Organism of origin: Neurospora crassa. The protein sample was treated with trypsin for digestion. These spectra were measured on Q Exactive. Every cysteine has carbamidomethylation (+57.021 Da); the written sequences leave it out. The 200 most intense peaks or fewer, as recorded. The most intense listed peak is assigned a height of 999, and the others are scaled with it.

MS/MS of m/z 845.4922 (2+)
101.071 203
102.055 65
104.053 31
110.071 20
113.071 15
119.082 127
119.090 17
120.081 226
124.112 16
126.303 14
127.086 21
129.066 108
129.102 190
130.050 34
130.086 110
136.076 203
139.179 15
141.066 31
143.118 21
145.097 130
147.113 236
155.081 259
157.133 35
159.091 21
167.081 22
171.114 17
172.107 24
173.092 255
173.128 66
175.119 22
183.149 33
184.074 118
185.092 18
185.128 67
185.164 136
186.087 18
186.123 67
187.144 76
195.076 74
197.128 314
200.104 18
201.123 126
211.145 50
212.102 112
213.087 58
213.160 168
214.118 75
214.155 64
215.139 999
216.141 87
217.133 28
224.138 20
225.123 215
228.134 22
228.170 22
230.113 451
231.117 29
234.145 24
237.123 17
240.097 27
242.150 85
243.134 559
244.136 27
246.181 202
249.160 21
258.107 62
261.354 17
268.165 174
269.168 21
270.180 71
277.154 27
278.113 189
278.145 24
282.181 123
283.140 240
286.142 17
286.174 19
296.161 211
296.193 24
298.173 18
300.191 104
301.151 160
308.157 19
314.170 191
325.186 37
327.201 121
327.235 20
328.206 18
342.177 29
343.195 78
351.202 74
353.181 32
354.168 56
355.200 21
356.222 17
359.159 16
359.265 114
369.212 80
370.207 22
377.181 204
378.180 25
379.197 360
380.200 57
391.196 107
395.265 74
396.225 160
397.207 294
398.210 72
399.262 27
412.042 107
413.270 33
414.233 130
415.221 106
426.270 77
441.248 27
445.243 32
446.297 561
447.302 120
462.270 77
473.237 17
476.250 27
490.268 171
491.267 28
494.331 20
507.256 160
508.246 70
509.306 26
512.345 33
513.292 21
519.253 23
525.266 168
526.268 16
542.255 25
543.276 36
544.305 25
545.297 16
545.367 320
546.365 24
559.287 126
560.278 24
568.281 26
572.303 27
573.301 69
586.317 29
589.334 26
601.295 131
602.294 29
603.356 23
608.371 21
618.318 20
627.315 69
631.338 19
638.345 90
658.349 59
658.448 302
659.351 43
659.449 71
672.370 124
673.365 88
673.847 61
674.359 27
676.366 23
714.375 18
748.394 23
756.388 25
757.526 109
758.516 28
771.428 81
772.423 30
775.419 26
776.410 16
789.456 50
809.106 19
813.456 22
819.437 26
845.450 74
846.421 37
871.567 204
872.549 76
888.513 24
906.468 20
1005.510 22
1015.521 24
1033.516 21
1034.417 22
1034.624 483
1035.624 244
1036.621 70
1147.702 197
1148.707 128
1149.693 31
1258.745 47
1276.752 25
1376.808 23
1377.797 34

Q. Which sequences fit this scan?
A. ELATQIYNVLVSLVK
Posterior probability: 99%

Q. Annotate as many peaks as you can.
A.
* 215.139 = a2
* 446.297 = y4
* 243.134 = b2
* 1034.624 = y9
* 230.113 = internal TQ
* 545.367 = y5
* 658.448 = y6
* 397.207 = b4-H2O
* 155.081 = internal AT-H2O
* 173.092 = internal AT
* 1035.624 = y9 iso1
* 283.140 = internal ATQ-H2O
* 147.113 = y1
* 225.123 = b2-H2O
* 296.161 = b3-H2O
* 871.567 = y8
* 377.181 = internal YNV
* 101.071 = imm Q
* 136.076 = imm Y
* 246.181 = y2
* 1147.702 = y10
* 314.170 = b3
* 129.102 = y1-H2O
* 278.113 = internal YN
* 490.268 = internal IYNV
* 525.266 = b5-H2O
* 213.160 = internal VL
* 301.151 = internal ATQ
* 185.164 = internal VL-CO
* 414.233 = internal LATQ
* 145.097 = internal AT-CO
* 1148.707 = y10 iso1
* 201.123 = internal SL
* 282.181 = internal LVS-H2O
* 327.201 = internal NVL
* 447.302 = y4 iso1
* 359.265 = y3
* 212.102 = internal TQ-H2O
* 130.086 = y1-NH3
* 757.526 = y7
* 391.196 = internal IYN
* 415.221 = b4
* 300.191 = internal LVS
* 638.345 = b6-H2O
* 216.141 = a2 iso1
* 242.150 = internal QI
* 343.195 = internal TQI
* 426.270 = internal NVLV
* 214.118 = internal NV
* 398.210 = b4-H2O iso1
* 659.449 = y6 iso1
* 1036.621 = y9 iso2
* 185.128 = internal LA
* 186.123 = internal NV-CO
* 173.128 = internal SL-CO
* 102.055 = a1
* 214.155 = internal QI-CO
* 1258.745 = y11-NH3
* 325.186 = internal TQI-H2O
* 543.276 = b5
* 157.133 = internal LA-CO
* 231.117 = internal TQ iso1
* 491.267 = internal IYNV iso1
* 244.136 = b2 iso1
* 399.262 = internal VLVS
* 277.154 = internal IY
* 509.306 = y9-NH3++
* 1015.521 = b9-NH3
* 546.365 = y5 iso1
* 519.253 = internal QIYN
* 1376.808 = y12
* 228.170 = y2-H2O
* 249.160 = internal IY-CO
* 286.174 = a3
* 328.206 = internal NVL iso1
* 526.268 = b5-H2O iso1

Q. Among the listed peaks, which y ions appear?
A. y1, y2, y3, y4, y5, y6, y7, y8, y9, y10 and y12.

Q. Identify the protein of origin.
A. ATP-dependent rRNA helicase spb-4 (spb-4, Q873H9), residues 101 to 115.